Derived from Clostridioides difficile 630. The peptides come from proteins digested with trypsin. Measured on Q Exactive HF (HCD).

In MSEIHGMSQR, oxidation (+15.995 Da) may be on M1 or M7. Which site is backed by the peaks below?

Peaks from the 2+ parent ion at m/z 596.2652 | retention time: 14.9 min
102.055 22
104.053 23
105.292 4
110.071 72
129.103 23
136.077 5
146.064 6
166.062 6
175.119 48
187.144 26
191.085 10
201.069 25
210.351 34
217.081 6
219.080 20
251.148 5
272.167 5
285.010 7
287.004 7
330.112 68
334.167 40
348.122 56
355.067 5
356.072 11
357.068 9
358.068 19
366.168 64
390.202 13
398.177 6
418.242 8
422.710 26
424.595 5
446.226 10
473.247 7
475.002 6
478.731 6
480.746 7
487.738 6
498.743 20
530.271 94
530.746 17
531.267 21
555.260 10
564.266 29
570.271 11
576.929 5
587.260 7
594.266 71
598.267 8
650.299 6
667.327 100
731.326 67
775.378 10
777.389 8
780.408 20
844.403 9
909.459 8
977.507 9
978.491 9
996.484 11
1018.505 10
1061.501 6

The modified site is M7, giving MSEIHGM(+15.99)SQR. The site that agrees with y6(2+) at 366.168, y5 at 594.266 and y6 at 731.326 is M7 and not M1.

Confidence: confident, 99%
Fragment matches: 102.06: Imm-E, 104.05: Imm-M, 110.07: Imm-H, 175.12: y1, 191.09: a2, 201.07: b2-18, 217.08: internal SE, 219.08: b2, 251.15: internal IH, 330.11: b3-18, 334.17: y6-64(2+), 348.12: b3, 366.17: y6(2+), 422.71: y7(2+), 473.25: y4-64, 498.74: y9-64(2+), 530.27: y5-64, 530.75: y9(2+), 564.27: parent-64(2+), 570.27: a5, 587.26: parent-18(2+), 594.27: y5, 598.27: b5, 667.33: y6-64, 731.33: y6, 780.41: y7-64, 844.40: y7, 909.46: y8-64, 996.48: y9-64